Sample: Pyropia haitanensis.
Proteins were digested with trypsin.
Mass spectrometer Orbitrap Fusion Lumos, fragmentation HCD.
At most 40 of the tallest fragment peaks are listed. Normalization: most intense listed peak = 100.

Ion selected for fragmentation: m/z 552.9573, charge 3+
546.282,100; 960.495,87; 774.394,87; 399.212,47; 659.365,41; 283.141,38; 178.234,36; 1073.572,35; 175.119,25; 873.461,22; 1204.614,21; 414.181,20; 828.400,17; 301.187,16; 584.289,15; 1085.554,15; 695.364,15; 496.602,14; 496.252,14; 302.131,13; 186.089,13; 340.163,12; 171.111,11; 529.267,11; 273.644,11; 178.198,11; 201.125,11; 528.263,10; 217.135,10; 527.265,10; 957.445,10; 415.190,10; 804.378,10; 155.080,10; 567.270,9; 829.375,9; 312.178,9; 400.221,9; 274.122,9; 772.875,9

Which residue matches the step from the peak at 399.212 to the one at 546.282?
The spacing of 147.070 matches phenylalanine (F), whose residue mass is 147.068.

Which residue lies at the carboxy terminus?
That is arginine (R).

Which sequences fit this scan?
LGPGQMISVDIFSHR - 99%

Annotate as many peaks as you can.
y(4) (546.282); y(8) (960.495); y(6) (774.394); y(3) (399.212); y(5) (659.365); internal PGQ (283.141); y(9) (1073.572); y(1) (175.119); y(7) (873.461); y(10) (1204.614); internal PGQM (414.181); b(6) (584.289); y(12)++ (695.364); y(13)+++ (496.252); internal GQ (186.089); internal GPGQ (340.163); b(2) (171.111); y(4)++ (273.644); internal IS (201.125); y(4)-H2O (528.263); internal PGQMI (527.265); internal GP (155.080); b(6)-NH3 (567.270); y(2) (312.178)